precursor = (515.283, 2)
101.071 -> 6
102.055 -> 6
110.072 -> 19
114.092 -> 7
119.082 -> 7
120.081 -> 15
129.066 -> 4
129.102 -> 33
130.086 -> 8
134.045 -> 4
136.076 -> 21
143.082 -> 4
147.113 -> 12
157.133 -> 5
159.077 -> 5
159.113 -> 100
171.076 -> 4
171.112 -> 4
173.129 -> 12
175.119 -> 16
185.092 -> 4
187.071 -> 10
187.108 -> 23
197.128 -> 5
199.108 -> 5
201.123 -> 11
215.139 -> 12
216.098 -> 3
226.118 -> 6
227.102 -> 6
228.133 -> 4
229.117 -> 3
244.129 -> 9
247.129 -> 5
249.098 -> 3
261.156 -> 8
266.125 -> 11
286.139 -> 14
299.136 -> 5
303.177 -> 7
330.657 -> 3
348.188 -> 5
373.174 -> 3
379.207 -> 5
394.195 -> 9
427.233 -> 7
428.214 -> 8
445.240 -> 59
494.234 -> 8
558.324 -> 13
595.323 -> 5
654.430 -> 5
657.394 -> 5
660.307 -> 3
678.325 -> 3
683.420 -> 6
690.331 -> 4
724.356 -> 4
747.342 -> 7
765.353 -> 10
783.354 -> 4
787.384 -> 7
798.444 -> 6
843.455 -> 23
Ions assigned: 147.113 -> y1 +K; 261.156 -> y2 +N; 348.188 -> y3 +S; 445.240 -> y4 +P; 558.324 -> y5 +L; 657.394 -> y6 +V; 843.455 -> y8 +GE; 187.108 -> b2 +SV; 244.129 -> b3 +G; 373.174 -> b4 +E; 129.102 -> y1-H2O; 130.086 -> y1-NH3; 427.233 -> y4-H2O; 428.214 -> y4-NH3; 226.118 -> b3-H2O; 159.113 -> a2; 159.077 -> int. GE-CO; 185.092 -> int. PS; 187.071 -> int. GE; 201.123 -> int. EV-CO; 229.117 -> int. EV; 286.139 -> int. VGE; 299.136 -> int. PSN; 102.055 -> E immonium
Possible peptides: {"SVGEVLPSNK": "99%"}
Formula: C44H76N12O16
Theoretical neutral mass: 1028.5502 Da
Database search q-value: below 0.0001
Neutral mass: 1028.551 Da
Stretches of unproven order: S1-V2

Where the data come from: Sampled organism(s): Drosophila melanogaster. Peptides were produced with trypsin as the protease. Data were collected with HCD fragmentation on Q Exactive.